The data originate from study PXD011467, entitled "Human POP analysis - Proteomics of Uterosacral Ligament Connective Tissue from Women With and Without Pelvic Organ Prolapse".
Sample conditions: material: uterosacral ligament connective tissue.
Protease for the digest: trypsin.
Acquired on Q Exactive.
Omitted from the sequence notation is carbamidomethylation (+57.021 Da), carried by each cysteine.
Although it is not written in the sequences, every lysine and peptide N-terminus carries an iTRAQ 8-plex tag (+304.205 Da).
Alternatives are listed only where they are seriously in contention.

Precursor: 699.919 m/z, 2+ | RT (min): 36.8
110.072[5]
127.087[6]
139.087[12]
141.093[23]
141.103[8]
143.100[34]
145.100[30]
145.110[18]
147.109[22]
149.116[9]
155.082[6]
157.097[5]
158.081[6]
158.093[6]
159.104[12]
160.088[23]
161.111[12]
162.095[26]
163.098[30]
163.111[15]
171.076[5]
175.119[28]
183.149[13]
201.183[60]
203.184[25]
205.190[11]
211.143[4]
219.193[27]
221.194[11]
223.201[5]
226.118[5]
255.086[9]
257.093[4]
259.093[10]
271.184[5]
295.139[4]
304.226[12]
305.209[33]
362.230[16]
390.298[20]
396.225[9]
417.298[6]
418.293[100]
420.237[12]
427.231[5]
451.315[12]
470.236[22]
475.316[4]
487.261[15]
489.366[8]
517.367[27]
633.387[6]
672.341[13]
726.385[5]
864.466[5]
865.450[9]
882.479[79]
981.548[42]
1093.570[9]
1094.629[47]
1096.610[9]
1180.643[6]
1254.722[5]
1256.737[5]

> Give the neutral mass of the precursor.
1397.823 Da, obtained as 2 × (m/z − 1.00728).

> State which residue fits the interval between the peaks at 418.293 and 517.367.
The residue mass of valine (V) is 99.068, which matches the gap of 99.074.

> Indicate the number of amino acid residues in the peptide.
It has 10 residues.

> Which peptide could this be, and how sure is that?
IVPIGQPSQR
Probability: 98%

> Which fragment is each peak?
{"y1-NH3": 158.09, "y1": 175.12, "a1": 390.30, "PIGQ internal": 396.23, "b1": 418.29, "y4-NH3": 470.24, "y4": 487.26, "a2": 489.37, "b2": 517.37, "y6": 672.34, "y8-H2O": 864.47, "y8-NH3": 865.45, "y8": 882.48, "y9": 981.55}

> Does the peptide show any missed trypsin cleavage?
It has none.